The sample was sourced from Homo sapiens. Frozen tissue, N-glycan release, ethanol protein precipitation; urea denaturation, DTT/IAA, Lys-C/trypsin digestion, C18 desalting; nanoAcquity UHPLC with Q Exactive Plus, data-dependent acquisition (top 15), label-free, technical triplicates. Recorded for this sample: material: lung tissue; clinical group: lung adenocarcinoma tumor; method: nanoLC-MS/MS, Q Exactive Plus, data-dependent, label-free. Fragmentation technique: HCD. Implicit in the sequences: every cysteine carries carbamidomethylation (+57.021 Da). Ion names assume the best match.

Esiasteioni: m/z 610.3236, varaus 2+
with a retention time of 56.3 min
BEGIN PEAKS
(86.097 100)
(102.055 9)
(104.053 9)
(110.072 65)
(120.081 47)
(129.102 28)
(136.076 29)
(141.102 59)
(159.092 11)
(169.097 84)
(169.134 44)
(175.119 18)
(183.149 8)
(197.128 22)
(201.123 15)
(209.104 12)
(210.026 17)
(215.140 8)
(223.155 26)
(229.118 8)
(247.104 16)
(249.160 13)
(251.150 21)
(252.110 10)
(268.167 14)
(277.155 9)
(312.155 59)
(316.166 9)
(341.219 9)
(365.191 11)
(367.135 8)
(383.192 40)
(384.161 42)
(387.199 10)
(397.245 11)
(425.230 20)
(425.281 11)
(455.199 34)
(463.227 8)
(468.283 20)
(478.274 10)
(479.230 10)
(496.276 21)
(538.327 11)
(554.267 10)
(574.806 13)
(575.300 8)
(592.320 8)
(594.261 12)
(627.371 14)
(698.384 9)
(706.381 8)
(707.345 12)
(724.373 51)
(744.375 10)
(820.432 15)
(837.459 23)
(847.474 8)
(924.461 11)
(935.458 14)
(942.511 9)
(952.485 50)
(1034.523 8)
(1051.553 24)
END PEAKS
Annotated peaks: y2 247.104 | y3 384.161 | y4 455.199 | y5 554.267 | y7 724.373 | y8 837.459 | y9 952.485 | y10 1051.553 | y11(2+) 574.806 | b2 169.097 | b3 268.167 | b4 383.192 | b5 496.276 | y3-17 367.135 | y6-17 594.261 | y7-17 707.345 | y8-17 820.432 | y9-17 935.458 | y10-17 1034.523 | a2 141.102 | a5 468.283 | int(PV-28) 169.134 | int(PV) 197.128 | int(DL-28) 201.123 | int(AH) 209.104 | int(DL) 229.118 | int(HN) 252.110 | int(PVD) 312.155 | int(LGVA) 341.219 | int(GVAH) 365.191 | int(PVDLL) 538.327 | Imm-L/I 86.097 | Imm-H 110.072
Call: APVDLLGVAHNN - near certain
Chemical formula: C53H86N16O17 | Precursor error: -2.5 ppm | Bond coverage: 9 of 11 | Source protein: Complement C4-A (C4A, P0C0L4) | Protein positions: 1205-1216 | Species: Homo sapiens | Neutral mass: 1218.633 Da